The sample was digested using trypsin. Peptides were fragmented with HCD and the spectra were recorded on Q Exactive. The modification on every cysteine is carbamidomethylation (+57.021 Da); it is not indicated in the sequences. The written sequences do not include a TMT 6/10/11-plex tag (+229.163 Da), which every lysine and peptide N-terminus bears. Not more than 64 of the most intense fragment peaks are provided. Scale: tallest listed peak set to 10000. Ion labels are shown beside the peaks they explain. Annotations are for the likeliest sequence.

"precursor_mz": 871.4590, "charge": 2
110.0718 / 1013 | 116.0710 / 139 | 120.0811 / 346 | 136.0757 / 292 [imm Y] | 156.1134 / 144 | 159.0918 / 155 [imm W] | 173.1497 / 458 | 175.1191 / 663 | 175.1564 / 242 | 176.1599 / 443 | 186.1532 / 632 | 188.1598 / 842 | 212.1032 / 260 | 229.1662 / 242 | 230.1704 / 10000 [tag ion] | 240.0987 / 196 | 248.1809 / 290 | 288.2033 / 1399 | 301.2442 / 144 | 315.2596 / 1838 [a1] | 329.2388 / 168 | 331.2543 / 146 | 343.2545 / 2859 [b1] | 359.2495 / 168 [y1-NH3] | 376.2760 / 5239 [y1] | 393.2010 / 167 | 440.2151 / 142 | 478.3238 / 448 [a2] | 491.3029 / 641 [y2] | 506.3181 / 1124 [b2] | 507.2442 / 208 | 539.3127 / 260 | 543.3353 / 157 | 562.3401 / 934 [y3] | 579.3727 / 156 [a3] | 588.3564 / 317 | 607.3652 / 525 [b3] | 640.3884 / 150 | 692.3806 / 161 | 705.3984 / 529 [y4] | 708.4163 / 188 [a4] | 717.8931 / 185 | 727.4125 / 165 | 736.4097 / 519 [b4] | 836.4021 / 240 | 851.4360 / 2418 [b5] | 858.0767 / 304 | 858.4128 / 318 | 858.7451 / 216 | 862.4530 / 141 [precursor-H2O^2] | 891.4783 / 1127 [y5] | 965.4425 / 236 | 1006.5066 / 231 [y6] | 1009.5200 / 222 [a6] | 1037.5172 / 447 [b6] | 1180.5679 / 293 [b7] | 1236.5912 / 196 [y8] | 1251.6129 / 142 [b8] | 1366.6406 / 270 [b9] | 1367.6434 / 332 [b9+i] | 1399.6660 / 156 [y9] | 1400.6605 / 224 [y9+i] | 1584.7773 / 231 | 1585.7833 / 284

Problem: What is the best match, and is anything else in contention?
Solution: LYTEDWE[Methyl]ADK [fairly confident]

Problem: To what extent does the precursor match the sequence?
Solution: theoretical_mz=871.4561; error=+3.3 ppm.

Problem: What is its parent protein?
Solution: Nebulin (Neb, A0A571BF58), residues 201 to 210 (shared; other genes: 1).

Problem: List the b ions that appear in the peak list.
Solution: b1, b2, b3, b4, b5, b6, b7, b8 and b9.

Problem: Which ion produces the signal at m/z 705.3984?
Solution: mz=705.3984; ion=y4; description=the last 4 residues (EADK), charge 1+